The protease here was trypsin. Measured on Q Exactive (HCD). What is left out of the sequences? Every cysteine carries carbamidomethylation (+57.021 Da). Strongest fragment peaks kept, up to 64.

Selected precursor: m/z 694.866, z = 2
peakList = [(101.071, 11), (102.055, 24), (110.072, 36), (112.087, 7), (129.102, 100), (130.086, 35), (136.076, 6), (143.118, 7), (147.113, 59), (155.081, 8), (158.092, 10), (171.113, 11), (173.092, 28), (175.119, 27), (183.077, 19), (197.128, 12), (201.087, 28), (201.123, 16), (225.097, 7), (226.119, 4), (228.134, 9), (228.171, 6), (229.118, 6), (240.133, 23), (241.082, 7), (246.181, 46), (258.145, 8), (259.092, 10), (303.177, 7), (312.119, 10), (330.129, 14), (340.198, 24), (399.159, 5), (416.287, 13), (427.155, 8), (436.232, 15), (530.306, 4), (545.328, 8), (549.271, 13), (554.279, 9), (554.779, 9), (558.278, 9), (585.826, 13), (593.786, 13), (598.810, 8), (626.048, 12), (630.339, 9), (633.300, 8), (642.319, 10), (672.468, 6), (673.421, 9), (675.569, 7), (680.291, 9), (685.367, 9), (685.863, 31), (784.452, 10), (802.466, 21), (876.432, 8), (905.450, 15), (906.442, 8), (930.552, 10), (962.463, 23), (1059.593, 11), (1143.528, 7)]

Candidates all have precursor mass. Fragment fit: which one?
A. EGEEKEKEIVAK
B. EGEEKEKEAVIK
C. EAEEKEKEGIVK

C, namely EAEEKEKEGIVK. Series b and y, matched ions: 2 for A, 2 for B and 12 for C.

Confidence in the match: high
Ions assigned:
129.10  y1-H2O
147.11  y1
246.18  y2
130.09  y1-NH3
685.86  precursor-H2O^2
173.09  a2
201.09  b2
102.06  a1
240.13  EK-H2O internal
802.47  y7
183.08  b2-H2O
330.13  b3
585.83  y10-H2O^2
416.29  y4
171.11  GI internal
1059.59  y9
930.55  y8
312.12  b3-H2O
259.09  EE internal
784.45  y7-H2O
673.42  y6
630.34  y11^2
545.33  y5
258.15  EK internal
143.12  GI-CO internal
241.08  EE-H2O internal
228.17  y2-H2O
530.31  y9^2